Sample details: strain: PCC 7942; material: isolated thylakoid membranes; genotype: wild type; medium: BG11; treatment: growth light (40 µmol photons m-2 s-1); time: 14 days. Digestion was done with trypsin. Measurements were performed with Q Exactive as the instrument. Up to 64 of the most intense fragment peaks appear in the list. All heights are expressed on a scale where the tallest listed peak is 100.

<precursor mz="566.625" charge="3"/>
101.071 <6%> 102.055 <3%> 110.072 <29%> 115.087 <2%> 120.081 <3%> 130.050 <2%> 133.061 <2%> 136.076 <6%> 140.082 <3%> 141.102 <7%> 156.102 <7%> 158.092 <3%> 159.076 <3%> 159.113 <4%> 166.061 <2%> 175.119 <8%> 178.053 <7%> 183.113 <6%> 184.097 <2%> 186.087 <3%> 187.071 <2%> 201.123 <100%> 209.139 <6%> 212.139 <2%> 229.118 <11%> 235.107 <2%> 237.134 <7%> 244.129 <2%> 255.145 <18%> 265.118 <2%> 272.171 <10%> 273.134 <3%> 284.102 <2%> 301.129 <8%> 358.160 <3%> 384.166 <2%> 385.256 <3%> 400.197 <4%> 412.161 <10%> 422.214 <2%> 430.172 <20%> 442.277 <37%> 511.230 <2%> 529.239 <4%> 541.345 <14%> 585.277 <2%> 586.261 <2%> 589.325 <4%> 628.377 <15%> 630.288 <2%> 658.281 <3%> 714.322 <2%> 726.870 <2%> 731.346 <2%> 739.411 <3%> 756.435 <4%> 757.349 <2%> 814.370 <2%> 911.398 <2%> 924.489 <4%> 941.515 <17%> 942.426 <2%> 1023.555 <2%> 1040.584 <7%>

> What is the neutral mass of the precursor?
It is 1696.853 Da, since (m/z − 1.00728) × 3 gives that value.

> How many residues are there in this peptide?
Number of residues: 15.

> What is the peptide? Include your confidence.
DIEYHVGQQSVGLPR
Confidence in the match: very high, 99%

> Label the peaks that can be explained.
101.07 = imm(Q), 102.06 = imm(E), 110.07 = imm(H), 136.08 = imm(Y), 158.09 = y1-17, 175.12 = y1, 186.09 = int. GQ, 201.12 = a2, 209.14 = int. HV-28, 229.12 = b2, 237.13 = int. HV, 244.13 = int. SVG, 255.15 = y2-17, 272.17 = y2, 273.13 = int. YH-28, 301.13 = int. YH, 358.16 = b3, 385.26 = y3, 400.20 = int. YHV, 412.16 = int. EYH-18, 422.21 = int. HVGQ, 430.17 = int. EYH, 442.28 = y4, 529.24 = int. EYHV, 541.35 = y5, 589.33 = y11(2+), 628.38 = y6, 630.29 = a5, 658.28 = b5, 726.87 = y13-17(2+), 739.41 = y7-17, 756.44 = y7, 757.35 = b6, 814.37 = b7, 924.49 = y9-17, 941.52 = y9, 942.43 = b8, 1023.56 = y10-17, 1040.58 = y10

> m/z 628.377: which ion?
You are looking at y6 at m/z 628.377, which corresponds to the last 6 residues (SVGLPR), charge 1+.

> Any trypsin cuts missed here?
No.

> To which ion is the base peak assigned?
Identity of m/z 201.123: a2 - the first 2 residues (DI), charge 1+, minus CO.

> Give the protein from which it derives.
Phycobilisome rod linker polypeptide (Synpcc7942_1050, Q31PD9), residues 153 to 167 (shared; other genes: 1).